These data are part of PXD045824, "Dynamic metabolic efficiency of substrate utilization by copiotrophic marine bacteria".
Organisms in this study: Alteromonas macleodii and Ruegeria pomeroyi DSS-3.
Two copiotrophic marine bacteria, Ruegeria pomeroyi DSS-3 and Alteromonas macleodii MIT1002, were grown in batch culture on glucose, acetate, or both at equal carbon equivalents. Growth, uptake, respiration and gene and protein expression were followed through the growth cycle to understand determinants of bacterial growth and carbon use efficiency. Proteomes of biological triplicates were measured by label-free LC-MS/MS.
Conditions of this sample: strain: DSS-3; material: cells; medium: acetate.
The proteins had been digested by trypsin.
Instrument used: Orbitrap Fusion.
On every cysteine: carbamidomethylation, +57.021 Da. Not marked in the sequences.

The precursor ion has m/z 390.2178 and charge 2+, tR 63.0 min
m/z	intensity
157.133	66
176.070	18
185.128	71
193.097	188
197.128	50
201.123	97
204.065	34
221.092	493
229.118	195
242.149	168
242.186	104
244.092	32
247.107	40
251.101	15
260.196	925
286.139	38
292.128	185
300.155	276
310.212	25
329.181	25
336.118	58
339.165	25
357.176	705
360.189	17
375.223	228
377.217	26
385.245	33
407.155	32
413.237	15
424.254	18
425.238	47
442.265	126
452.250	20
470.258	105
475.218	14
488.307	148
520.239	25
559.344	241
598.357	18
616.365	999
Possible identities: {"YGALDIK": "confident"}
Formula: C36H58N8O11 | Bonds covered: 5 of 6 | Protein's organism: Ruegeria pomeroyi | Residues whose order the peaks leave open: I6-K7
Ion assignments: 616.365: y6+, 260.196: y2+, 357.176: internal GALD, 221.092: b2+, 300.155: internal ALD, 559.344: y5+, 375.223: y3+, 229.118: internal LD, 193.097: a2+, 292.128: b3+, 242.149: internal GAL, 488.307: y4+, 242.186: y2-H2O+, 201.123: internal LD-CO, 185.128: internal AL, 157.133: internal AL-CO, 520.239: b5+, 598.357: y6-H2O+, 413.237: internal ALDI